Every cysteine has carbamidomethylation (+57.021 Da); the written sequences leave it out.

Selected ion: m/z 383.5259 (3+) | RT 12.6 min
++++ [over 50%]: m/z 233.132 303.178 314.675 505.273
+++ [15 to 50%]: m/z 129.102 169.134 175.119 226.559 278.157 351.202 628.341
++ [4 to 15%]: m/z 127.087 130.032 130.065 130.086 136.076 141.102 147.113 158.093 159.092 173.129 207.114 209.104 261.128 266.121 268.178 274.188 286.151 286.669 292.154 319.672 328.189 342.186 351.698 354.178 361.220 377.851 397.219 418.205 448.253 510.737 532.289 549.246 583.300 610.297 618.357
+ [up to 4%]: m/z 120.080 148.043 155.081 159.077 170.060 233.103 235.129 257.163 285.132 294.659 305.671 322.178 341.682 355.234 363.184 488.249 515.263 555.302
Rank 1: KREWMDQR [99%]
Molecular formula: C48H77N17O14S | Precursor mass error: +0.2 ppm | Matched intensity: 22% | Bond coverage: 5 of 7 | Precursor neutral mass: 1147.556 Da
Fragment matches:
mz,ion
158.09,y1-NH3
159.09,Imm-W
175.12,y1
266.12,y4-H2O^2
268.18,b2-NH3
286.15,y2-NH3
292.15,b4-NH3^2
303.18,y2
377.85,parent-NH3^3
397.22,b3-NH3
418.21,y3
510.74,y7^2
549.25,y4
583.30,b4-NH3
Looks chimeric with: M[Oxidation]IGSSVR [z=2] - b2 261.13, y2 274.19, y3 361.22, y4 448.25, y5 505.27, y6 618.36

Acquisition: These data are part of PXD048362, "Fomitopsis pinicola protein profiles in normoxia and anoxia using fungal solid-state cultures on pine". The sample derives from Fomitopsis pinicola. Protease used: trypsin. These spectra were measured on Orbitrap Exploris 480.